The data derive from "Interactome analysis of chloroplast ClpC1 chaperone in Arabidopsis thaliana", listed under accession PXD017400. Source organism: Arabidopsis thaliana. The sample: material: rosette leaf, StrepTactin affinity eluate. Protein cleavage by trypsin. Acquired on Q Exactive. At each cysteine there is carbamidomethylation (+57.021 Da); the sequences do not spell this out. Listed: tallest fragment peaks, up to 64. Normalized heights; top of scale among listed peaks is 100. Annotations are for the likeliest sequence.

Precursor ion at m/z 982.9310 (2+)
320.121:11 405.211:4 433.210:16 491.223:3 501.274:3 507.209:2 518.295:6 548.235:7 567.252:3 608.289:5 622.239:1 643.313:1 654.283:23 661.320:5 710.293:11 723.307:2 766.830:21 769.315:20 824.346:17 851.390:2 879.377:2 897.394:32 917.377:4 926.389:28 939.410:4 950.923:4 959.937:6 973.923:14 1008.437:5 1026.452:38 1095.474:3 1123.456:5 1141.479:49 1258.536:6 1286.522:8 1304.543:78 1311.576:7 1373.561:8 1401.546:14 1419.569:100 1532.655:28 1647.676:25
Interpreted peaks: {"567.252": "y_4", "654.283": "y_5", "769.315": "y_6", "1026.452": "y_8", "1141.479": "y_9", "1304.543": "y_10", "1419.569": "y_11", "710.293": "y_11++", "1532.655": "y_12", "766.830": "y_12++", "1647.676": "y_13", "824.346": "y_13++", "926.389": "y_15++", "433.210": "b_4", "661.320": "b_6", "939.410": "b_8", "1311.576": "b_11", "1008.437": "y_8-H2O", "1123.456": "y_9-H2O", "1286.522": "y_10-H2O", "1401.546": "y_11-H2O", "917.377": "y_15-H2O++", "643.313": "b_6-H2O", "405.211": "a_4", "973.923": "p-H2O++", "507.209": "int(DLDY)"}
Proposed peptide: IGFDLDYDEKDSS(fo)YNR (80%) or IGFDLDYDEKDS(fo)SYNR (5%) or something else (15%)
Localization is not certain.